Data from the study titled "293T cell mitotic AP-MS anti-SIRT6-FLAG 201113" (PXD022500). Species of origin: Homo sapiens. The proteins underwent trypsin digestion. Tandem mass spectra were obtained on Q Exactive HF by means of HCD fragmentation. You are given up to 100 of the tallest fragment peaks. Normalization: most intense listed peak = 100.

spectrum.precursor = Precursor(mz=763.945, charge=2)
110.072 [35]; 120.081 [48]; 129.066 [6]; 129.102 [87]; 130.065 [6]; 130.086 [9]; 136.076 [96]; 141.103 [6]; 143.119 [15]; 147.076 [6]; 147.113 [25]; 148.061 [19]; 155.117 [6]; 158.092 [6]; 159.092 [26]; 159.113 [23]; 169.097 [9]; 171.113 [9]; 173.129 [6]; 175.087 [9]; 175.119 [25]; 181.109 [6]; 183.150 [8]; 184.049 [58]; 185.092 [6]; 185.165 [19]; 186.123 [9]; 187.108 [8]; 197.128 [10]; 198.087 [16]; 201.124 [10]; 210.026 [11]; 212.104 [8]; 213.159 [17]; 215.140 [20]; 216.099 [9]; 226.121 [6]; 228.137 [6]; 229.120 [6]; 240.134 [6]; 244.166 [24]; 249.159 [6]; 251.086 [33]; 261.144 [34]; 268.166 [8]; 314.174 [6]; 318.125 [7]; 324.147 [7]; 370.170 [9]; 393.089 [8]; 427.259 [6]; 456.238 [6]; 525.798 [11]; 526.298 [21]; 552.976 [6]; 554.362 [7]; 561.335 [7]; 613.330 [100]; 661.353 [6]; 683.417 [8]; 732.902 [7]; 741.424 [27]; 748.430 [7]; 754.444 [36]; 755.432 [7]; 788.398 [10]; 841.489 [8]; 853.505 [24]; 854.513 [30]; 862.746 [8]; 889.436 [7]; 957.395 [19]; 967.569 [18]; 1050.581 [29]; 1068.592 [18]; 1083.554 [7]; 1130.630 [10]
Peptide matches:
1. [Carbamidomethyl]-IKAALEAVGGTVVLE: more likely than not
2. IK[Carbamidomethyl]AALEAVGGTVVLE: less likely
Precursor neutral mass: 1525.875 Da
What each peak is (best match):
  143.119 a1
  148.061 y1
  171.113 b1
  261.144 y2
  427.259 b8 2+
  525.798 b11-H2O 2+
  526.298 b11-NH3 2+
  554.362 b5
  683.417 b6
  754.444 b7
  755.432 precursor-NH3 2+
  853.505 b8
  967.569 b10
  1050.581 b11-H2O
  1068.592 b11